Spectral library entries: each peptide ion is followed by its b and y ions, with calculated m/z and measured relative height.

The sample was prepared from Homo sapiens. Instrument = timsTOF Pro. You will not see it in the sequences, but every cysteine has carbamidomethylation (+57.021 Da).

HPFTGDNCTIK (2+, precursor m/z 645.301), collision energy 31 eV
235.119 / 0.82 b2
260.197 / 0.69 y2
361.245 / 0.10 y3
382.187 / 0.33 b3
483.235 / 0.37 b4
521.275 / 0.53 y4
635.318 / 0.31 y5
769.326 / 0.36 b7
807.367 / 0.47 y7
908.414 / 0.44 y8
1030.405 / 0.10 b9
1055.483 / 1.00 y9
1143.489 / 0.29 b10
1152.535 / 0.26 y10

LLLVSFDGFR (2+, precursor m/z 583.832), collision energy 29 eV
227.175 / 0.43 b2
340.259 / 0.55 b3
379.209 / 1.00 y3
641.304 / 0.11 y5
728.336 / 0.54 y6
827.405 / 0.49 y7
940.489 / 0.50 y8
1053.573 / 0.19 y9

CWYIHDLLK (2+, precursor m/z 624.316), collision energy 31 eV
260.197 / 0.34 y2
347.117 / 0.50 b2
373.281 / 0.61 y3
488.308 / 0.38 y4
510.181 / 0.38 b3
623.265 / 0.20 b4
625.367 / 1.00 y5
738.451 / 0.33 y6
760.324 / 0.54 b5
875.350 / 0.46 b6
901.514 / 0.89 y7
988.435 / 0.09 b7
1087.594 / 0.25 y8
1101.519 / 0.30 b8

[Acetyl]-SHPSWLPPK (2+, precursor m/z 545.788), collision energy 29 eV
244.166 / 0.73 y2
267.109 / 0.50 b2
341.218 / 1.00 y3
364.162 / 0.56 b3
451.194 / 0.43 b4
454.302 / 0.27 y4
637.273 / 0.12 b5
727.414 / 0.25 y6
750.357 / 0.23 b6
824.466 / 0.38 y7

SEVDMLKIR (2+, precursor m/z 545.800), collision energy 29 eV
217.082 / 0.82 b2
288.203 / 0.45 y2
316.150 / 0.71 b3
416.298 / 0.42 y3
431.177 / 0.60 b4
529.382 / 0.53 y4
562.218 / 0.30 b5
660.423 / 0.81 y5
775.449 / 1.00 y6
874.518 / 0.52 y7
1003.560 / 0.34 y8

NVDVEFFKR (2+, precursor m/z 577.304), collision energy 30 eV
214.119 / 0.25 b2
329.146 / 0.32 b3
450.282 / 0.10 y3
597.351 / 0.19 y4
726.393 / 0.28 y5
825.462 / 0.12 y6
851.393 / 0.20 b7
940.489 / 1.00 y7
1039.557 / 0.05 y8

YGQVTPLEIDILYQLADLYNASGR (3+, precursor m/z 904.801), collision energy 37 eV
319.172 / 0.57 y3
349.151 / 0.49 b3
448.217 / 0.54 y8^2+
448.219 / 0.10 b4
504.252 / 0.48 y5
540.278 / 0.88 y10^2+
549.267 / 0.83 b5
667.316 / 0.84 y6
742.381 / 0.46 y13^2+
759.404 / 0.53 b7
780.400 / 0.69 y7
895.427 / 0.97 y8
966.464 / 1.00 y9
1001.530 / 0.26 b9
1079.548 / 0.39 y10
1116.557 / 0.11 b10
1207.607 / 0.34 y11
1229.641 / 0.44 b11
1342.725 / 0.38 b12
1370.670 / 0.35 y12
1505.789 / 0.64 b13
1633.847 / 0.64 b14

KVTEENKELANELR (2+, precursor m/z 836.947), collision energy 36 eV
228.171 / 1.00 b2
288.203 / 0.76 y2
458.261 / 0.70 b4
531.289 / 0.30 y4
602.326 / 0.76 y5
715.410 / 0.35 y6
958.484 / 0.19 b8
1071.568 / 0.33 b9
1086.590 / 0.90 y9
1215.633 / 0.35 y10
1385.691 / 0.16 b12

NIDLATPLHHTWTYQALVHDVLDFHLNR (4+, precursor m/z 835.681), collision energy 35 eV
343.161 / 0.79 b3
401.204 / 0.64 y6^2+
402.246 / 0.69 y3
456.245 / 0.93 b4
507.280 / 1.00 y8^2+
539.305 / 0.41 y4
628.330 / 0.12 b6
633.323 / 0.35 y10^2+
686.373 / 0.67 y5
914.484 / 0.37 y7
971.003 / 0.25 y16^2+
975.526 / 0.33 b9
1064.042 / 0.32 y17^2+
1183.095 / 0.20 y19^2+
1213.632 / 0.35 b11
1356.693 / 0.25 y22^2+

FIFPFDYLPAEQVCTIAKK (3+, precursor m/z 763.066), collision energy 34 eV
261.160 / 0.51 b2
408.228 / 0.92 b3
574.311 / 0.55 y10^2+
622.837 / 0.62 y11^2+
679.379 / 0.79 y12^2+
720.407 / 0.42 y6
819.476 / 0.12 y7
891.958 / 0.44 y15^2+
940.485 / 1.00 y16^2+
1014.019 / 0.77 y17^2+
1244.667 / 0.47 y11
1520.814 / 0.14 y13

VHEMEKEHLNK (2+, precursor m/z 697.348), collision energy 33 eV
237.135 / 1.00 b2
261.156 / 0.67 y2
374.240 / 0.79 y3
897.479 / 0.30 y7
1028.519 / 0.50 y8
1133.541 / 0.79 b9
1157.562 / 0.50 y9

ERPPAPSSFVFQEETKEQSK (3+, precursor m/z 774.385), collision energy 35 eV
246.127 / 0.26 y4^2+
286.151 / 0.39 b2
360.698 / 0.29 y6^2+
362.203 / 0.17 y3
411.709 / 0.42 b8^2+
425.219 / 0.32 y7^2+
480.257 / 0.55 b4
485.243 / 0.49 b9^2+
489.741 / 0.48 y8^2+
491.246 / 0.27 y4
534.777 / 1.00 b10^2+
551.294 / 0.31 b5
553.770 / 0.41 y9^2+
608.311 / 0.44 b11^2+
619.341 / 0.34 y5
627.304 / 0.46 y10^2+
676.838 / 0.30 y11^2+
720.389 / 0.35 y6
735.378 / 0.14 b7
736.862 / 0.51 b13^2+
750.372 / 0.15 y12^2+
822.410 / 0.46 b8
849.431 / 0.36 y7
921.449 / 0.49 y16^2+
969.479 / 0.14 b9
978.474 / 0.47 y8
980.476 / 0.37 b17^2+
1018.502 / 0.26 y18^2+
1068.547 / 0.40 b10
1088.021 / 0.26 b19^2+
1106.532 / 0.24 y9
1215.616 / 0.14 b11
1253.601 / 0.07 y10
1352.669 / 0.06 y11
1472.717 / 0.06 b13
1586.770 / 0.14 y13

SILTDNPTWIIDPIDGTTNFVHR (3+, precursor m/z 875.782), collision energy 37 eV
312.178 / 0.40 y2
314.207 / 0.67 b3
411.246 / 0.37 y3
415.255 / 1.00 b4
466.241 / 0.77 y8^2+
530.282 / 0.15 b5
628.823 / 0.68 y11^2+
644.325 / 0.32 b6
686.336 / 0.33 y12^2+
773.405 / 0.43 y6
799.420 / 0.52 y14^2+
931.474 / 0.58 y8
991.510 / 0.83 y17^2+
1046.501 / 0.75 y9
1048.532 / 0.43 y18^2+
1106.045 / 0.63 y19^2+
1141.589 / 0.37 b10
1156.569 / 0.58 y20^2+
1213.111 / 0.15 y21^2+
1256.638 / 0.20 y11
1369.700 / 0.38 b12
1371.665 / 0.15 y12
1484.749 / 0.17 y13
1579.837 / 0.37 b14
1694.864 / 0.47 b15

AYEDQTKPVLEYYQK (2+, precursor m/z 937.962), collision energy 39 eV
235.108 / 0.58 b2
275.171 / 0.70 y2
479.177 / 0.42 b4
601.298 / 0.47 y4
607.236 / 0.32 b5
708.284 / 1.00 b6
730.341 / 1.00 y5
836.378 / 0.68 b7
1032.500 / 0.33 b9
1039.546 / 0.77 y8
1167.641 / 0.80 y9
1268.688 / 0.39 y10
1274.626 / 0.89 b11
1437.690 / 0.15 b12
1640.817 / 0.53 y13